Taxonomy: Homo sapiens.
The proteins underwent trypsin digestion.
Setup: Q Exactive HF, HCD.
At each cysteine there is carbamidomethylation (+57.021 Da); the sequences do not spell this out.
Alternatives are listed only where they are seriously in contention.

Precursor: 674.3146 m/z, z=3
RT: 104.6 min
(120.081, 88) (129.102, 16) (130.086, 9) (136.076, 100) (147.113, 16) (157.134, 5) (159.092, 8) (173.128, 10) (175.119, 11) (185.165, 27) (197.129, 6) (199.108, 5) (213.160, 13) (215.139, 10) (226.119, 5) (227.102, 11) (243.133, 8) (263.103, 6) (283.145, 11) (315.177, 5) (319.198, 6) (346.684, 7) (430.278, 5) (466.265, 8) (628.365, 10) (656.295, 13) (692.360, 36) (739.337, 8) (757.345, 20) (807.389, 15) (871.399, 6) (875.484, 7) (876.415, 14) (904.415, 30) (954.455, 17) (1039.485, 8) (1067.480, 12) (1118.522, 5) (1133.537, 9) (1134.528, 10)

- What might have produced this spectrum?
  TGRPEDTFYFDPEFTAK
Probability: 0.99

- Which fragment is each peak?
  147.11 y1, 319.20 y3, 466.27 y4, 692.36 y6, 346.68 y6(2+), 807.39 y7, 954.46 y8, 315.18 b3, 656.30 b6, 757.35 b7, 904.42 b8, 1067.48 b9, 129.10 y1-H2O, 130.09 y1-NH3, 739.34 b7-H2O, 876.42 a8, 1039.49 a9, 199.11 internal PE-CO, 227.10 internal PE, 263.10 internal FD, 120.08 imm F, 136.08 imm Y

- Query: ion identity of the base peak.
  m/z 136.076 corresponds to imm Y, i.e. the immonium ion of tyrosine.

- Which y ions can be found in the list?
  y1, y3, y4, y6, y7 and y8.

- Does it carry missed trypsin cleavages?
  No.

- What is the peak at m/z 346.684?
  Identity of m/z 346.684: y6(2+) - the last 6 residues (PEFTAK), charge 2+.